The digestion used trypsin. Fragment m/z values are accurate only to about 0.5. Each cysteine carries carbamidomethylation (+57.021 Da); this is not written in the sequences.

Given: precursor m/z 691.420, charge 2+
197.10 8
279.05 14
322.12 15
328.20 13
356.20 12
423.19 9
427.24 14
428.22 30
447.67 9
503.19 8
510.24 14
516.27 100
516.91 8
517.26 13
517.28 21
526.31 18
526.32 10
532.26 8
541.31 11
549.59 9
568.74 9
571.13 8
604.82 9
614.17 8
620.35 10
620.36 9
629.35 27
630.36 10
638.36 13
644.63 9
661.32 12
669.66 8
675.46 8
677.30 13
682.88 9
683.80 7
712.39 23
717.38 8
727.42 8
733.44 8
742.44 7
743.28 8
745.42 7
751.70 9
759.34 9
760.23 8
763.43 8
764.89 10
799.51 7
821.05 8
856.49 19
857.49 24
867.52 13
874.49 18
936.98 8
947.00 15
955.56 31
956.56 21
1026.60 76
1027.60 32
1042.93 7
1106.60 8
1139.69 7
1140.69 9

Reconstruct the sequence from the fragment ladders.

For precursor m/z 691.420 and charge 2+: neutral mass 1380.825 Da.

y series | from C-terminus | start H2O + H+ (19.018):
y? 516.27: +497.25 = a gap, not read here
y? 629.35: +113.08 = L/I
y? 742.44: +113.09 = L/I
y? 856.49: +114.05 = N
y? 955.56: +99.07 = V
y? 1026.60: +71.04 = A
y? 1139.69: +113.09 = L/I
How far from the last y ion to MH+? 242.14 = a gap (could be E + L/I, or K/Q + N, in either order)

b series, read from the N-terminus, starting from a proton (1.007):
b? 356.20: +355.19 = a gap, not read here
b? 427.24: +71.04 = A
b? 526.31: +99.07 = V

That gives [242.14]LAVNLL[497.25]; these steps do not settle the rest. Each L may be isoleucine.

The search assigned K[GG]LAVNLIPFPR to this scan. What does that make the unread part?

K[GG] weighs 242.138, for the gap of 242.14.
PFPR weighs 497.275, for the gap of 497.25.
The peptide's calculated mass is 1380.824 Da.

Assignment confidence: 99%
Fragment assignments:
y_4 516.27
y_5 629.35
y_6 742.44
y_7 856.49
y_8 955.56
y_9 1026.60
y_10 1139.69
b_2 356.20
b_3 427.24
b_4 526.31
a_2 328.20
y_5 iso1 630.36
y_8 iso1 956.56
y_9 iso1 1027.60